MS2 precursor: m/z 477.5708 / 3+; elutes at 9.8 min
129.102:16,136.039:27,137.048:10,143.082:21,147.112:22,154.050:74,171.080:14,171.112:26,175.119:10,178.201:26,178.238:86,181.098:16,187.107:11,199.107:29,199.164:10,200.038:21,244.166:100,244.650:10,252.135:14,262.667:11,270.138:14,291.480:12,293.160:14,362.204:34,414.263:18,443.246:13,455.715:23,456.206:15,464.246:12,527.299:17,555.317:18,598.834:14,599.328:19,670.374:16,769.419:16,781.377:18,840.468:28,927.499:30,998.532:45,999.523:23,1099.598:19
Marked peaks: 998.53: y10 | 927.50: y9 | 840.47: y8 | 147.11: y1 | 555.32: y5 | 129.10: y1-H2O | 769.42: y7 | 464.25: y9(2+)
Proposed peptide: SM[Oxidation]PTASAVDHVATK (confidence 0.90)
Chemical formula: C59H99N17O22S
Mass error: +2.4 ppm
Matched intensity: 19%
Bond coverage: 6 of 13
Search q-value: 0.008
Protein match: Uncharacterized protein (I4F81_012622, A0ACC3CJL4)
Protein positions: 347-360

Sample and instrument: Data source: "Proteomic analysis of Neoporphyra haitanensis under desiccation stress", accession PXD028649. Organism of origin: Pyropia haitanensis. Freeze-dried thalli lysed in SDT buffer, acetone-precipitated, trypsin-digested, desalted; peptides fractionated and analysed by nano-LC (Easy-nLC 1200, PepMap C18) MS/MS on an Orbitrap Fusion Lumos; label-free quantification. Conditions of this sample: material: thalli; treatment: hydrated (control). Protein cleavage by trypsin. The spectra come from Orbitrap Fusion Lumos, and fragmentation was by HCD.